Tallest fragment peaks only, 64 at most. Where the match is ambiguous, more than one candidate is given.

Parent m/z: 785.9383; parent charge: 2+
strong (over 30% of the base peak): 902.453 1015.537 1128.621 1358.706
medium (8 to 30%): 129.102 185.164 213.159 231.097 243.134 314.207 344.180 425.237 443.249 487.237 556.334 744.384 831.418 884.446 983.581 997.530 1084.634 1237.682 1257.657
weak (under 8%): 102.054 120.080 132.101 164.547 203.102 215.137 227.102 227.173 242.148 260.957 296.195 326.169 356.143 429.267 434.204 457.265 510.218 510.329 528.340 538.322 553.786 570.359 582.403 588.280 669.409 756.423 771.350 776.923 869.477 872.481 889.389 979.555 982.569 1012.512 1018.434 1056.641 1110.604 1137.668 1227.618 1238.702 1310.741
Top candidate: VLTEIIASRTPEEL
Confidence: 99%
Competing matches: n/a
Mods: none; Molecular formula: C69H119N17O24; Intensity explained: 86%; Bonds covered: 11 of 13; Observed mass: 1569.862 Da; Residues the ladder does not order: V1-L2, P11-E12
Peak labels:
mz,ion
102.054,imm. E
132.101,y1
185.164,a2
203.102,int. TE-28
213.159,b2
215.137,int. LT
227.102,int. PE
227.173,int. II
231.097,int. TE
243.134,y2-18
296.195,b3-18
314.207,b3
326.169,int. LTE-18
344.180,int. LTE
356.143,int. PEE
425.237,b4-18
443.249,b4
457.265,int. LTEI
487.237,y4
528.340,a5
538.322,b5-18
556.334,b5
588.280,y5
669.409,b6
744.384,y6
776.923,parent-18^2+
831.418,y7
884.446,y8-18
902.453,y8
983.581,b9
997.530,y9-18
1015.537,y9
1056.641,a10
1084.634,b10
1110.604,y10-18
1128.621,y10
1257.657,y11
1310.741,b12
1358.706,y12

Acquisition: Species sampled: Homo sapiens. How were the ions fragmented? By HCD.